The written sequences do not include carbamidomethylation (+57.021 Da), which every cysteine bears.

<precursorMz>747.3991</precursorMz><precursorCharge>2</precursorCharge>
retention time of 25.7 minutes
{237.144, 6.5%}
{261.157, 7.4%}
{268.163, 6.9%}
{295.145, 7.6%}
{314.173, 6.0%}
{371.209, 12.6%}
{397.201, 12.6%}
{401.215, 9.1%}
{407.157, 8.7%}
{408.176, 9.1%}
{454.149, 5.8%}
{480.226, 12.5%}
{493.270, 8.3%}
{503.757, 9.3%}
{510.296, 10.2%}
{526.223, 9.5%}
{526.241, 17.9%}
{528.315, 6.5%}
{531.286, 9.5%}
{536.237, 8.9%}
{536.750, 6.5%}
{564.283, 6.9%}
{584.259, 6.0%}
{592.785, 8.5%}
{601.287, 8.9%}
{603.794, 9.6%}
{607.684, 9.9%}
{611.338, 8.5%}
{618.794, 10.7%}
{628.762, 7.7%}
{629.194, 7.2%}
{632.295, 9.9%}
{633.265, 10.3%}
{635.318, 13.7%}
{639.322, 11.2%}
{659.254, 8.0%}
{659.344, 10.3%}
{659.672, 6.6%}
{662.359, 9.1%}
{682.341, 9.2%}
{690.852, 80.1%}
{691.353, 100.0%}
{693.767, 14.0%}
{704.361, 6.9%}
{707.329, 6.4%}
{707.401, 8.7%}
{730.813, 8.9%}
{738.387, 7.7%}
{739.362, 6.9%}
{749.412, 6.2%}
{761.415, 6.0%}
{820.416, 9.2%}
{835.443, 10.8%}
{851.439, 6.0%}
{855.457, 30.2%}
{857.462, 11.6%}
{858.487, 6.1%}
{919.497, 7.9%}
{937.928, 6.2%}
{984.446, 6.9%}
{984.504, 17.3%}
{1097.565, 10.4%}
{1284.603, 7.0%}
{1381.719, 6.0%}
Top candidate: LPGELEPVQAAQNK
Assignment confidence: 99%
PTMs: none | Formula: C65H108N18O22 | Monoisotopic mass: 1492.7886 Da | Error: -3.3 ppm | Share of listed intensity explained: 46% | Backbone bonds with an ion: 8 of 13 | From protein: Eukaryotic translation initiation factor 3 subunit G (Eif3g, Q5RK09) | Location: 196-209 | Protein's organism: Rattus norvegicus | Residues whose order the peaks leave open: P2-G3, P7-V8, A10-Q12, N13-K14
Fragment ions:
- 261.157: y(2)
- 268.163: b(3)
- 397.201: b(4)
- 510.296: b(5)
- 531.286: y(5)
- 611.338: a(6)
- 639.322: b(6)
- 659.344: y(6)
- 682.341: y(13)-NH3^2
- 690.852: y(13)^2
- 691.353: y(13)^2 iso1
- 738.387: parent-H2O^2
- 835.443: b(8)
- 855.457: y(8)
- 984.504: y(9)
- 1097.565: y(10)

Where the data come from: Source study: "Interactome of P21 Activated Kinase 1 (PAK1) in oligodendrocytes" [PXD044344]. The sample comes from Rattus norvegicus. Sample conditions: material: primary oligodendrocyte culture cells; treatment: anti-PAK1 immunoprecipitation; time: 4 days in vitro; extract: PAK1 immunoprecipitate, in-gel trypsin digest. Enzymatic digestion was performed using trypsin. The mass spectrometer used for acquisition was timsTOF Pro.